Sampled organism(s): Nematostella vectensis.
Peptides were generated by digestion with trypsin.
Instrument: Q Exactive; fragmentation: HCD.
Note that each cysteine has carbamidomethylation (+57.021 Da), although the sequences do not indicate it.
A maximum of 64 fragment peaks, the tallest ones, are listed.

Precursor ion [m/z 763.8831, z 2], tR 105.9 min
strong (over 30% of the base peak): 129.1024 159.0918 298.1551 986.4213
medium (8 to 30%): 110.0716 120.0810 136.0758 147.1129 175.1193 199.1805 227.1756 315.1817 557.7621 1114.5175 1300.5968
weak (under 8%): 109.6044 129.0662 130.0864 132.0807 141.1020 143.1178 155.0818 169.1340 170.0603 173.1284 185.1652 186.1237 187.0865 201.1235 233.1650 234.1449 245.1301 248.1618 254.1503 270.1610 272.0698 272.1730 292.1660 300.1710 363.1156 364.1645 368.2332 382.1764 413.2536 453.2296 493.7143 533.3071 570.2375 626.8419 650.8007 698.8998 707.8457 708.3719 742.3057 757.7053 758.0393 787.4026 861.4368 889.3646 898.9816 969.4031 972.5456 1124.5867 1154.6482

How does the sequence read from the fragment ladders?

The precursor at m/z 763.8831, charge 2+, has a neutral mass of 1525.752 Da.

For the y series, read from the C-terminus and start from water plus a proton (19.018):
y1 175.1193: +156.1015 = R
y3 453.2296: +278.1103 = a gap that could be F + M
y5 742.3057: +289.0761 = a gap that could be C(+57.02) + E
y6 889.3646: +147.0589 = F
y7 986.4213: +97.0567 = P
y8 1114.5175: +128.0962 = K
y9 1300.5968: +186.0793 = W
The gap from the last y ion to the whole peptide (MH+) is 226.16, which corresponds to possibly L/I + L/I

b ions: N-terminus first, starting mass one proton (1.007):
b2 227.1756: +226.1683 = possibly L/I + L/I
b3 413.2536: +186.0780 = W

From these steps alone: [226.1683]WKPF[289.0761][278.1103]R.

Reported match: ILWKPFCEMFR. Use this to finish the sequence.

Gap 226.1683 -> IL (226.168)
Gap 289.0761 -> C[Carbamidomethyl]E (289.073)
Gap 278.1103 -> MF (278.109)
Calculated mass 1525.757 Da; observed 1525.752 Da.

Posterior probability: 0.99
Annotation: imm(F) 120.0810, imm(W) 159.0918, y1 175.1193, a2 199.1805, b2 227.1756, PF internal 245.1301, LW internal 300.1710, WK internal 315.1817, b3 413.2536, y3 453.2296, y7^2 493.7143, y8^2 557.7621, y9^2 650.8007, y5 742.3057, y6 889.3646, y7-17 969.4031, y7 986.4213, y8 1114.5175, y9 1300.5968